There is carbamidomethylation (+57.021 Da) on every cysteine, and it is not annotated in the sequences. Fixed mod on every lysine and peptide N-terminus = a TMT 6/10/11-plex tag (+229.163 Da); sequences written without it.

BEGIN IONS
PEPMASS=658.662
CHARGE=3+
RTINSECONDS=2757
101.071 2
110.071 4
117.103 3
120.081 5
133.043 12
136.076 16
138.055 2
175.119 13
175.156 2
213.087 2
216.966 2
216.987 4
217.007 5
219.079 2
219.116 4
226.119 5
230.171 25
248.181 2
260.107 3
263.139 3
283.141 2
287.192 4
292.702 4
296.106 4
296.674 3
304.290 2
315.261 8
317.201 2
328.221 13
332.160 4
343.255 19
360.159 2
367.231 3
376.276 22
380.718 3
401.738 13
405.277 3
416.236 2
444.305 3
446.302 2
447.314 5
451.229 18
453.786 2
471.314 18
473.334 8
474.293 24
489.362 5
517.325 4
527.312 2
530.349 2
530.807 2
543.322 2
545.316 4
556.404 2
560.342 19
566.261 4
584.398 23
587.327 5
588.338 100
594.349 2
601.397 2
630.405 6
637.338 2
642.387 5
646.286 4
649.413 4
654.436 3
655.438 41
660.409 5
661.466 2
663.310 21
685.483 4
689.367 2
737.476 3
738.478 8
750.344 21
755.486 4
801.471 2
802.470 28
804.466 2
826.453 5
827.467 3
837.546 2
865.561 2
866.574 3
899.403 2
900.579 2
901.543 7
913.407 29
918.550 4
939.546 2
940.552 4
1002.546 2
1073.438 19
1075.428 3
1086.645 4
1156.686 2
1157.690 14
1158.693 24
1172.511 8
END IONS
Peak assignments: y1 175.119, y3 451.229, y3++ 226.119, y4 566.261, y5 663.310, y5++ 332.160, y6 750.344, y7 913.407, y8 1073.438, y9 1172.511, b1 343.255, b2 471.314, b3 584.398, b4 655.438, b5 802.470, b6 901.543, y5-NH3 646.286, b5-CH4SO 738.478, b6-CH4SO 837.546, a1 315.261, a3 556.404, internal PDF 360.159, immonium Q 101.071, immonium F 120.081, immonium C(cam) 133.043, immonium Y 136.076, tag ion 230.171
Best candidate: LQLAM(ox)VCYSPDFER
Probability: 0.99
Modified residues: oxidation on M5
Bond coverage: 12 of 13
Neutral mass: 1972.964 Da

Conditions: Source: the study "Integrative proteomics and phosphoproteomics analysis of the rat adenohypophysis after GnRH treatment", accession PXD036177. The sample was sourced from Rattus norvegicus. The sample: material: adenohypophysis; multiplexed conditions: negative control and GnRH (gonadorelin) treated. Proteolytic enzyme: trypsin. Acquisition details: instrument Q Exactive HF, fragmentation HCD.